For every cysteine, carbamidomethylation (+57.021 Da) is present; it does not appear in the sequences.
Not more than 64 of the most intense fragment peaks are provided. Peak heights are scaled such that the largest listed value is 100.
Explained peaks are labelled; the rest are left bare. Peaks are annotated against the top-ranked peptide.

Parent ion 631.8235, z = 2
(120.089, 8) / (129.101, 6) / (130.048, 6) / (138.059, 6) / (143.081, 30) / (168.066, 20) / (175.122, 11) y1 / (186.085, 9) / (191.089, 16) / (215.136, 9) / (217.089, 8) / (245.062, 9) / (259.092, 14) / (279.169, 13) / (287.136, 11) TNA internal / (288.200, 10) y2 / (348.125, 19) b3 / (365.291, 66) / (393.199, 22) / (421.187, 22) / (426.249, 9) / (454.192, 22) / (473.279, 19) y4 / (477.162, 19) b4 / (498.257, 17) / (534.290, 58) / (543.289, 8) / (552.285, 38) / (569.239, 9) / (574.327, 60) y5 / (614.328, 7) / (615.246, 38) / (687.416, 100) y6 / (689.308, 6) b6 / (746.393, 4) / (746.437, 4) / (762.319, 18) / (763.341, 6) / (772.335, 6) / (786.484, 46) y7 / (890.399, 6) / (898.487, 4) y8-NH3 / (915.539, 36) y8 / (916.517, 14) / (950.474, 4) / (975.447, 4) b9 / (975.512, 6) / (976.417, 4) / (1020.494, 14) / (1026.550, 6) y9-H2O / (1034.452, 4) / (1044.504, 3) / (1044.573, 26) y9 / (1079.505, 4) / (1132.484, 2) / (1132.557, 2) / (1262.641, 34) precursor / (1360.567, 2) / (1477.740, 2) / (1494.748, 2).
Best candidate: SMEEVLTNALR
P(correct): 99%
Precursor mass error: -0.9 ppm | Explained intensity: 42% | Bond coverage: 8 of 10 | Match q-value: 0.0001 | Observed mass: 1261.632 Da | Stretches of unproven order: S1-M2, N8-A9

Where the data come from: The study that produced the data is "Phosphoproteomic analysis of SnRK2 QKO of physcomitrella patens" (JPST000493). The sample: organism: Physcomitrella patens. Digestion: trypsin. The data come from TripleTOF 5600.